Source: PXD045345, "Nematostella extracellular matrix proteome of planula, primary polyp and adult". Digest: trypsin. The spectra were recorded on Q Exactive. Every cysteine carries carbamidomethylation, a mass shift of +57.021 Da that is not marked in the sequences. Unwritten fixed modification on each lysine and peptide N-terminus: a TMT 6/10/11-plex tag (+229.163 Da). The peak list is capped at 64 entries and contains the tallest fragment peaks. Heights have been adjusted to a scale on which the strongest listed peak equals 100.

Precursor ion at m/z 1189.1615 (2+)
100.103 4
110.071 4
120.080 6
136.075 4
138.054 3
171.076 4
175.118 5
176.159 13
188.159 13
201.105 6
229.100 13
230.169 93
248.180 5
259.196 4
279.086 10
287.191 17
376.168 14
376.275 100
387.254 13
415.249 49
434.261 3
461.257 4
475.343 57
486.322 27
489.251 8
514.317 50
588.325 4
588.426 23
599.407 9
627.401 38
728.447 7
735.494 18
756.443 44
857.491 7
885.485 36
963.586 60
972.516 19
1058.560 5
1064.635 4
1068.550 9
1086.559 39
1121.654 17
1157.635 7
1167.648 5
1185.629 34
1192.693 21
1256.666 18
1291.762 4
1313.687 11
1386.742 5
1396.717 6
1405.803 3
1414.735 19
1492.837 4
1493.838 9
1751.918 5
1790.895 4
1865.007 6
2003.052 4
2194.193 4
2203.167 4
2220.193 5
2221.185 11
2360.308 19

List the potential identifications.
GQVLEESNVAGTPMFIVK [0.99]

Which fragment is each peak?
120.080: immonium F, 201.105: internal PM-CO, 229.100: internal PM, 230.169: intact tag, 259.196: a1, 287.191: b1, 376.168: internal PMF, 376.275: y1, 387.254: a2, 415.249: b2, 475.343: y2, 486.322: a3, 489.251: internal PMFI, 514.317: b3, 588.426: y3, 599.407: a4, 627.401: b4, 728.447: a5, 735.494: y4, 756.443: b5, 857.491: a6, 885.485: b6, 963.586: y6, 972.516: b7, 1058.560: a8, 1064.635: y7, 1068.550: b8-H2O, 1086.559: b8, 1121.654: y8, 1157.635: a9, 1185.629: b9, 1192.693: y9, 1256.666: b10, 1291.762: y10, 1313.687: b11, 1386.742: a12, 1396.717: b12-H2O, 1405.803: y11, 1414.735: b12, 1492.837: y12

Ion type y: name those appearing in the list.
y1, y2, y3, y4, y6, y7, y8, y9, y10, y11 and y12.